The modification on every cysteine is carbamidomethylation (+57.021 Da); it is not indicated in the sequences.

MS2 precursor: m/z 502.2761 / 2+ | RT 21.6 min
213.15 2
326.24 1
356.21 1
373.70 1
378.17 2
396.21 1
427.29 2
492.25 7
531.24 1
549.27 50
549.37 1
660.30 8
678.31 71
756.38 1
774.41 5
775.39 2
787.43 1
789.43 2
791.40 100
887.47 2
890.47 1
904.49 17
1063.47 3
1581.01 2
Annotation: 492.25 (y4) | 549.27 (y5 +G) | 678.31 (y6 +E) | 791.40 (y7 +I) | 904.49 (y8 +L) | 213.15 (b2 +VL) | 326.24 (b3 +I) | 378.17 (y3-NH3) | 660.30 (y6-H2O)
What it could be:
1. VLIEGPYGR, almost certain
Modified residues: none
Molecular formula: C46H74N12O13
Calculated monoisotopic mass: 1002.5498 Da
Mass error: -12.1 ppm
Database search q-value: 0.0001
Source protein: Ferric oxidoreductase domain-containing protein (PDIGIT_LOCUS2291, A0A9W4XQR3)
Residues: 577-585
Taxon: Periconia digitata
Observed mass: 1002.538 Da

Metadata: Sample from Periconia digitata. Mycelium ground in liquid nitrogen, sequential Tris/NaCl/urea/guanidine extraction, reduction, alkylation, trypsin digestion, C18 cleanup; nanoUHPLC timsTOF Pro PASEF DDA, Aurora C18 column, 57 min gradient. The proteins underwent trypsin digestion. Instrument for these spectra: timsTOF Pro.